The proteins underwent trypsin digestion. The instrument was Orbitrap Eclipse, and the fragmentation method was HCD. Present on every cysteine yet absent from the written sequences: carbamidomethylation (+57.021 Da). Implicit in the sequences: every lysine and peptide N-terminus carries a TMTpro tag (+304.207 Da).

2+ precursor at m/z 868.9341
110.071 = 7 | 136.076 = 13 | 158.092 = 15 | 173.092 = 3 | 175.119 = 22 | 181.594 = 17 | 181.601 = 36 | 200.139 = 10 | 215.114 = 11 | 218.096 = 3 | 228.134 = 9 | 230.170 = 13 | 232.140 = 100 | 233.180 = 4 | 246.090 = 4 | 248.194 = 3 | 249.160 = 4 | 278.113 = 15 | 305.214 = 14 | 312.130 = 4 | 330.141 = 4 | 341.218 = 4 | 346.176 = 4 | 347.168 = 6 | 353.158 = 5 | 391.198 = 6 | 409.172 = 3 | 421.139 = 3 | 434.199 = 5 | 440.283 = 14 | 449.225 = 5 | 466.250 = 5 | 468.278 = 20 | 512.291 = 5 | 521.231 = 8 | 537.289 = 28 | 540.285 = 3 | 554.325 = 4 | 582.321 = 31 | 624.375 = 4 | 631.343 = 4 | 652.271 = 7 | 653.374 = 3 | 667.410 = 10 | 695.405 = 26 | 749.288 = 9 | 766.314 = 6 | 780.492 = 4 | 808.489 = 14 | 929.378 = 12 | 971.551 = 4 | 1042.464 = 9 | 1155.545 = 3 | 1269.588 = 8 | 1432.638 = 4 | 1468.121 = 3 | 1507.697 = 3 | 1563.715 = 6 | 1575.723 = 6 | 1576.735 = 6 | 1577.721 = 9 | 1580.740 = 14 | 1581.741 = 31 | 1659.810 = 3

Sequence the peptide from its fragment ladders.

Precursor record: m/z 868.9341 | charge 2+ | neutral mass 1735.854 Da.

The y ladder begins at 19.018 (water plus a proton) and is read from the C-terminus:
y1 175.119: +156.101 = R
y2 232.140: +57.021 = G
y3 347.168: +115.028 = D
y4 434.199: +87.031 = S
y5 521.231: +87.032 = S
y6 652.271: +131.040 = M
y7 766.314: +114.043 = N
y8 929.378: +163.064 = Y
y9 1042.464: +113.086 = L/I
y10 1155.545: +113.081 = L/I
y11 1269.588: +114.043 = N
Interval from the last y ion to the full peptide (MH+): 467.27 = Y with the terminal +304.21

With a proton (1.007) as the starting point, the b ladder from the N-terminus reads:
b1 468.278: +467.271 = Y with the terminal +304.21
b2 582.321: +114.043 = N
b3 695.405: +113.084 = L/I
b4 808.489: +113.084 = L/I
b5 971.551: +163.062 = Y

The peptide YNIIYNMSSDGR is the match, with a theoretical mass of 1735.852 Da. These steps cannot tell L from I.

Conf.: 99%
Interpreted peaks:
- 232.14: y2
- 582.32: b2
- 695.41: b3
- 175.12: y1
- 468.28: b1
- 278.11: internal YN
- 158.09: y1-NH3
- 808.49: b4
- 440.28: a1
- 305.21: tag ion
- 136.08: imm(Y)
- 929.38: y8
- 215.11: y2-NH3
- 667.41: a3
- 200.14: internal NI-CO
- 749.29: y7-NH3
- 1042.46: y9
- 228.13: internal NI
- 1269.59: y11
- 521.23: y5
- 652.27: y6
- 391.20: internal IYN
- 347.17: y3
- 766.31: y7
- 434.20: y4
- 341.22: internal NII
- 330.14: y3-NH3
- 246.09: internal NM
- 780.49: a4
- 554.33: a2
- 971.55: b5
- 1155.55: y10
- 218.10: internal NM-CO
- 421.14: internal MSSD